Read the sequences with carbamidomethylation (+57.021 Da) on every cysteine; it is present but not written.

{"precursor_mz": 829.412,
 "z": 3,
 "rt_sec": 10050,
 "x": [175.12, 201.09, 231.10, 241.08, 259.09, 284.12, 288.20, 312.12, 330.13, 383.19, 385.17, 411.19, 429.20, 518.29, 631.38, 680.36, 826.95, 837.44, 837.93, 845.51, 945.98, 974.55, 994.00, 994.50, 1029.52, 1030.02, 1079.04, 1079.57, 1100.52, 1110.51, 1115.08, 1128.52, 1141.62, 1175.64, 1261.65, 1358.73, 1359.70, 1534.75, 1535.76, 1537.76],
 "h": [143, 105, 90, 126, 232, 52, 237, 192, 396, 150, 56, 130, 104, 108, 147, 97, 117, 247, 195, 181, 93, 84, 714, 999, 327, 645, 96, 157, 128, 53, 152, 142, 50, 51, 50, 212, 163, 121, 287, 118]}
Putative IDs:
* EEAVAPSEPPVPSAEETLLTEIR and a sodium ion in place of a proton (+21.982 Da), position not fixed by the fragments	very likely, 90%
Source protein: Large-conductance mechanosensitive channel (mscL, Q9HVH7)
Observed mass: 2485.214 Da
Peaks accounted for:
175.12 → y1
288.20 → y2
518.29 → y4
631.38 → y5
845.51 → y7
974.55 → y8
1261.65 → y11
1358.73 → y12
994.00 → y18 2+
1029.52 → y19 2+
1079.04 → y20 2+
259.09 → b2
330.13 → b3
429.20 → b4
1128.52 → b11
241.08 → b2-H2O
312.12 → b3-H2O
411.19 → b4-H2O
1110.51 → b11-H2O
231.10 → a2
1100.52 → a11
201.09 → int EA
385.17 → int PSAE
994.50 → y18 2+ isotope
1030.02 → y19 2+ isotope

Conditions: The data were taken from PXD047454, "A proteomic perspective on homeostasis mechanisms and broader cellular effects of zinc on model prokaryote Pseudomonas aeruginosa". Sample species: Pseudomonas aeruginosa PAO1. Enzymatic digestion was performed using trypsin. Spectrometer: Q Exactive.